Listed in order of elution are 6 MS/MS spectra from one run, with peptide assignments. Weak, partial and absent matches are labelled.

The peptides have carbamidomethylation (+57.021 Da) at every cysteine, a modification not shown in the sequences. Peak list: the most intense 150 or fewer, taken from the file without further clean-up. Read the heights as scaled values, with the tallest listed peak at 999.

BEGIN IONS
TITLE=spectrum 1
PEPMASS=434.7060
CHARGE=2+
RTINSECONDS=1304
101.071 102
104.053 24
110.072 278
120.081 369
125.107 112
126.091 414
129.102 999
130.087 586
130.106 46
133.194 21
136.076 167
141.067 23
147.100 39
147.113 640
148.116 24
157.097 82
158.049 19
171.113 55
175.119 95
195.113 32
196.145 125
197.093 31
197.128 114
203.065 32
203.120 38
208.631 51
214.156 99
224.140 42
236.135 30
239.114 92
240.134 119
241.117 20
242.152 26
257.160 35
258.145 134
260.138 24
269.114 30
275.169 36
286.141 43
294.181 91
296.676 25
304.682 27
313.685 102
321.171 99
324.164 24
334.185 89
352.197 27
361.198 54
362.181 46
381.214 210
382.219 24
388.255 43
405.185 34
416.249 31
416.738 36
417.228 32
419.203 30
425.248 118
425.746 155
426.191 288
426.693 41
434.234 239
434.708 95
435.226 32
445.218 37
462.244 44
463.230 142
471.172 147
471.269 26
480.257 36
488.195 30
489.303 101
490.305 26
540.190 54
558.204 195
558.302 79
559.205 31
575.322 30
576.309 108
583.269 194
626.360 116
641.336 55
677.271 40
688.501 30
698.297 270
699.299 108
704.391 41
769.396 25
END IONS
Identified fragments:
y1 147.113
y2 294.181
y3 381.214
y5 583.269
y6 698.297
b1 171.113
b2 286.141
b4 488.195
y1-H2O 129.102
y1-NH3 130.087
b2-NH3 269.114
b4-NH3 471.172
b5-NH3 558.204
a2 258.145
prec-NH3++ 426.191
prec++ 434.708
imm F 120.081
y1-H2O isotope 130.106
y1 isotope 148.116
y3 isotope 382.219
prec-NH3++ isotope 426.693
b5-NH3 isotope 559.205
y6 isotope 699.299
Match: [Acetyl]-KDSDSFK
Reliability: 0.90
Could also be: nothing close
Molecular formula: C37H57N9O15
Precursor error: +0.0 ppm
Explained intensity: 51%
Neutral mass: 867.397 Da

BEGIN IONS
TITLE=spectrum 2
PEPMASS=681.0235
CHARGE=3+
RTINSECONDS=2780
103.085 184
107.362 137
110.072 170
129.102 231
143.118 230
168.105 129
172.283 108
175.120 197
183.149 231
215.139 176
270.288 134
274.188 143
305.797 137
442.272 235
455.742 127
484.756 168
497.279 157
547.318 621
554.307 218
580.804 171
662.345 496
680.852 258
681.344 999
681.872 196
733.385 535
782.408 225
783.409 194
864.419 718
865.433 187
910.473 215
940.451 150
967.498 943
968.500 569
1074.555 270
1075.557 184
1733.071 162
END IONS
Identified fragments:
y1 175.120
y5 547.318
y6 662.345
y7 733.385
y8 864.419
y10 1074.555
b4 442.272
b7 782.408
b9 967.498
b11-NH3++ 580.804
internal TL 215.139
b7 isotope 783.409
b9 isotope 968.500
y10 isotope 1075.557
Match: VRVSPQDANPLMAN[Deamidated]GTLTR
Reliability: 0.90
Could also be: nothing close
Molecular formula: C85H145N27O29S
Precursor error: +3.2 ppm
Explained intensity: 54%
Neutral mass: 2040.049 Da

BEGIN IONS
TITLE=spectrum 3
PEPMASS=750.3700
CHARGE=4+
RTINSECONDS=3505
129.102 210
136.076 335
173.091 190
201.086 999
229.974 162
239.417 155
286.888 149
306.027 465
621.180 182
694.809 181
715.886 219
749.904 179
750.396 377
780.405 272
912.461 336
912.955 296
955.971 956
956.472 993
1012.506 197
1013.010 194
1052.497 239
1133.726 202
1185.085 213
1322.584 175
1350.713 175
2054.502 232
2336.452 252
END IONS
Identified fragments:
y12++ 715.886
y13++ 780.405
y15++ 912.461
y16++ 955.971
y17++ 1012.506
b2 201.086
a2 173.091
imm Y 136.076
y15++ isotope 912.955
y16++ isotope 956.472
y17++ isotope 1013.010
Match: AELTSQESQISTYEEELAKAREELSR isolated at M+1
Reliability: 0.40
Could also be: AELTSQESQ[Deamidated]ISTYEEELAKAREELSR, probability 0.15; AELTSQ[Deamidated]ESQISTYEEELAKAREELSR, probability 0.05; other, probability 0.40
A deamidated peptide is hard to tell from a heavier isotope of the unmodified one.
Neutral mass: 2997.451 Da (M+1 peak)

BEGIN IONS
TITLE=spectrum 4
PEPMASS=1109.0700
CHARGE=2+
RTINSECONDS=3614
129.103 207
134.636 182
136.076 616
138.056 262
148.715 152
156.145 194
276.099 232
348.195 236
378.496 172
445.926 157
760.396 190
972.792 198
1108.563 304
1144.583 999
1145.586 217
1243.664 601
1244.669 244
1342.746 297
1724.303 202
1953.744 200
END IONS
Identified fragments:
y7 760.396
y11 1144.583
y12 1243.664
y13 1342.746
prec++ 1108.563
y11 isotope 1145.586
y12 isotope 1244.669
Match: MSINAEEVVVGDLVEVKGGDR isolated at M+1
Reliability: 0.60
Could also be: other, probability 0.40
Neutral mass: 2216.125 Da (M+1 peak)

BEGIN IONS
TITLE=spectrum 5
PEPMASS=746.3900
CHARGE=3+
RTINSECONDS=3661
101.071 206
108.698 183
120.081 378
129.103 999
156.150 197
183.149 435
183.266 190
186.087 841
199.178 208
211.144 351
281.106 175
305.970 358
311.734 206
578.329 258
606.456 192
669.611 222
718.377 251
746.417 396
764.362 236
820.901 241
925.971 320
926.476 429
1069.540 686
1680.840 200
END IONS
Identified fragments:
y5 718.377
y8 1069.540
y12++ 764.362
y13++ 820.901
y15++ 925.971
b2 186.087
y1-H2O 129.103
b6-H2O 578.329
a1 101.071
y15++ isotope 926.476
Match: QGSLPLLGQCLTSYWEQKK isolated at M+1
Reliability: 0.90
Could also be: nothing close
Molecular formula: C100H158N26O30S
Explained intensity: 55%
Neutral mass: 2236.148 Da (M+1 peak)

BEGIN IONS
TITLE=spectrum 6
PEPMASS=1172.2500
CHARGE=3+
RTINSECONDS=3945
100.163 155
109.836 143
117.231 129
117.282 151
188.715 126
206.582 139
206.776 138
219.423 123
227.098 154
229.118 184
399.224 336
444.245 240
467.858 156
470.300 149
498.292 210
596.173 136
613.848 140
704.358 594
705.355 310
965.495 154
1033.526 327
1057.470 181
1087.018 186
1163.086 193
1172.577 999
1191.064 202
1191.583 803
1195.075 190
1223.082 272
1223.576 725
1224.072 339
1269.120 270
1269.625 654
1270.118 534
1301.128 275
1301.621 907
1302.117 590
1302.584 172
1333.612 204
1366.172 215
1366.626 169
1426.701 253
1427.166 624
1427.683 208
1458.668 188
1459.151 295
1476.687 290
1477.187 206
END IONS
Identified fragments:
y18++ 965.495
y23++ 1195.075
y24++ 1223.576
y26++ 1301.621
y27++ 1366.172
b4 399.224
b5 498.292
b13 1269.625
y24-CH4SO++ 1191.583
a5 470.300
y24++ isotope 1224.072
y26++ isotope 1302.117
Match: GIVEVVWEGVGGSDAEAM[Oxidation]GEIGRVPEVVQ[Deamidated]TSSPR isolated at M+1
Reliability: 0.40
Could also be: GIVEVVWEGVGGSDAEAM[Oxidation]GEIGRVPEVVQTSSPR isolated at M+2, probability 0.15; other, probability 0.45
A deamidated peptide is hard to tell from a heavier isotope of the unmodified one.
Neutral mass: 3513.728 Da (M+1 peak)

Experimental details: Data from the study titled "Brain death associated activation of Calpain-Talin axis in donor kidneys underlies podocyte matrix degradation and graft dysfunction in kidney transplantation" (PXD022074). Organism of origin: Homo sapiens. Digest: trypsin. Which instrument? Q Exactive HF.